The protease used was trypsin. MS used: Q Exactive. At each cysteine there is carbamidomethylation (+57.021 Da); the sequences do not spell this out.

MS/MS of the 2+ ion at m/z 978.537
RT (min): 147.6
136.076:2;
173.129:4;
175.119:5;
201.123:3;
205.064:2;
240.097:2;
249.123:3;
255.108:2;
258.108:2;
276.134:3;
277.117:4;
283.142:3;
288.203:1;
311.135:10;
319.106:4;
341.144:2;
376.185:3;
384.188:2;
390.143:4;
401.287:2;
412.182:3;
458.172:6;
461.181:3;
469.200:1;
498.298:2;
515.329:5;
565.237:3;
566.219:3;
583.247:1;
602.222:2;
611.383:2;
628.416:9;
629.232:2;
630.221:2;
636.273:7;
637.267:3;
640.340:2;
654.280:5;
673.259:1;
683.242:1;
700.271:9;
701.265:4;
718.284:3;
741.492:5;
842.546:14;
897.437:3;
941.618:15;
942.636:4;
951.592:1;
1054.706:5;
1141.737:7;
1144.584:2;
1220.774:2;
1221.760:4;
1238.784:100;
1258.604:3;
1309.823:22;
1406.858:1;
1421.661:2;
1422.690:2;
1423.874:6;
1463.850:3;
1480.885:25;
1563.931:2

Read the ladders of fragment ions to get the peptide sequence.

For the precursor at m/z 978.537 in charge state 2+, the neutral mass is 1955.059 Da.

y ions in order from the C-terminus, measured from water plus a proton (19.018):
y1 175.119: +156.101 = R
y2 288.203: +113.084 = L/I
y3 401.287: +113.084 = L/I
y4 515.329: +114.042 = N
y5 628.416: +113.087 = L/I
y6 741.492: +113.076 = L/I
y7 842.546: +101.054 = T
y8 941.618: +99.072 = V
y9 1054.706: +113.088 = L/I
y10 1141.737: +87.031 = S
y11 1238.784: +97.047 = P
y12 1309.823: +71.039 = A
y13 1423.874: +114.051 = N
y14 1480.885: +57.011 = G
Whole peptide (MH+) minus the last y ion: 475.18 = a gap of unknown composition

Take a proton (1.007) as the start and read the b series from the N-terminus:
b ion 258.108: +257.101 = a gap, perhaps A + W, or C(+57.02) + P, or E + Q
b ion 718.284: +460.176 = a gap of unknown composition

Joining the ladders at b 258.108 and y 1480.885: 218.08 = a gap, perhaps A + M(+15.99), or M + S

So far the sequence reads <257.101><218.08>GNAPSLVTLLNLLR, with masses in place of the unread parts. Any L could be I.

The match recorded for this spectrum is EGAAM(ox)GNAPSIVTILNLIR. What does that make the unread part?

EGA weighs 257.101, for the gap of 257.101.
AM(ox) weighs 218.073, for the gap of 218.08.
The peptide's calculated mass is 1955.051 Da.

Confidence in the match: 99%
Identified fragments: int SI-CO 173.129, y1 175.119, int SI 201.123, int M(ox)G 205.064, b3-H2O 240.097, b3 258.108, int NAP 283.142, y2 288.203, b4-H2O 311.135, int M(ox)GN 319.106, int AM(ox)GN 390.143, y3 401.287, b5-CH4SO 412.182, b5-H2O 458.172, y4-NH3 498.298, y4 515.329, b7-CH4SO 583.247, y5-NH3 611.383, y5 628.416, b7-H2O 629.232, b7-NH3 630.221, b8-CH4SO 654.280, b8-H2O 700.271, b8-NH3 701.265, b8 718.284, y6 741.492, y7 842.546, y8 941.618, y9 1054.706, y10 1141.737, y11-H2O 1220.774, y11-NH3 1221.760, y11 1238.784, y12 1309.823, y13 1423.874, y14-NH3 1463.850, y14 1480.885, y15-CH4SO 1563.931